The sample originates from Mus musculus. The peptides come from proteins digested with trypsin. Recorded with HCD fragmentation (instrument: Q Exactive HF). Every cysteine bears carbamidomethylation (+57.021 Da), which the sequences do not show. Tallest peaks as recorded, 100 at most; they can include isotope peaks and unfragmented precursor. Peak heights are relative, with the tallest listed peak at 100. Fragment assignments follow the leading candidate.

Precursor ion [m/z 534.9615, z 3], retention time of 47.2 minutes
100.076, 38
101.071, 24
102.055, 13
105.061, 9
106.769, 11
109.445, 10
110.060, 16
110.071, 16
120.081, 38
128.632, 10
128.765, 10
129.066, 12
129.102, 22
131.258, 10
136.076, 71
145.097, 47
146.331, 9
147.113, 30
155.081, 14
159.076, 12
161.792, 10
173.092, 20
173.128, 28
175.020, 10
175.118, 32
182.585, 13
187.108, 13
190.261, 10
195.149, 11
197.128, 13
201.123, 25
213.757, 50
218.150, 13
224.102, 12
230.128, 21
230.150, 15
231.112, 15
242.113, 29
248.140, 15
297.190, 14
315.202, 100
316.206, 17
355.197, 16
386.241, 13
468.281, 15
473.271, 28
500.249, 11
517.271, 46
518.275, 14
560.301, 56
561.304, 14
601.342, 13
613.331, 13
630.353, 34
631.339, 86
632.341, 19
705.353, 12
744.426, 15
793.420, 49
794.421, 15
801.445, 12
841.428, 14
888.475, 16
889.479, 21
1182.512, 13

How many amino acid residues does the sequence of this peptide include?
17 residues in total.

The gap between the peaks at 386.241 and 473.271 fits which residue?
It works out to 87.030, which fits serine (S) (residue mass 87.032).

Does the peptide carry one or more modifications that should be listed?
No, none.

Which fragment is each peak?
immonium Q at 101.071, y1-H2O at 129.102, a2 at 145.097, y1 at 147.113, b2-H2O at 155.081, internal AS at 159.076, b2 at 173.092, y2-NH3 at 201.123, y2 at 218.150, b3-H2O at 242.113, y3-H2O at 297.190, y3 at 315.202, y3 M+1 at 316.206, b4-H2O at 355.197, y4 at 386.241, b5-H2O at 468.281, y5 at 473.271, y6 at 560.301, y6 M+1 at 561.304, y7-H2O at 613.331, y7 at 631.339, y7 M+1 at 632.341, y8 at 744.426, y9 at 801.445, y10 at 888.475

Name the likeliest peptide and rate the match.
  ATSLLTQSGLASSAPAK, probability 99%

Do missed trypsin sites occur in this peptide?
None.

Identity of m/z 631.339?
The ion observed at m/z 631.339 is y7. It represents the last 7 residues (ASSAPAK), charge 1+.

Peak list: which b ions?
b2.